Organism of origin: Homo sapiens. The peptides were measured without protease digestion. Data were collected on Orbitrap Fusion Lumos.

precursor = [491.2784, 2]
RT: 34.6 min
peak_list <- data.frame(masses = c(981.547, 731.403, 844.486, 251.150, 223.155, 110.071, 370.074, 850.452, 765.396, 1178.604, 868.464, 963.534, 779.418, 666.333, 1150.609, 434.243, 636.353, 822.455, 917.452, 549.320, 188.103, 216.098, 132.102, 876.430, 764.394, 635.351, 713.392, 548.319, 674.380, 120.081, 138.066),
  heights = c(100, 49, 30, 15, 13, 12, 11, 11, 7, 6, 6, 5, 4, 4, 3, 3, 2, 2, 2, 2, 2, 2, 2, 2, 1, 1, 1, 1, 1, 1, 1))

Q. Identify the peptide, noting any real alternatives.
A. HLGSRDLAL - 99%

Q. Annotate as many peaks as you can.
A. 110.071 is imm(H) | 132.102 is y1 | 223.155 is a2 | 251.150 is b2 | 666.333 is b6 | 674.380 is y6 | 713.392 is y7-H2O | 731.403 is y7 | 779.418 is b7 | 822.455 is a8 | 844.486 is y8 | 850.452 is b8 | 981.547 is prec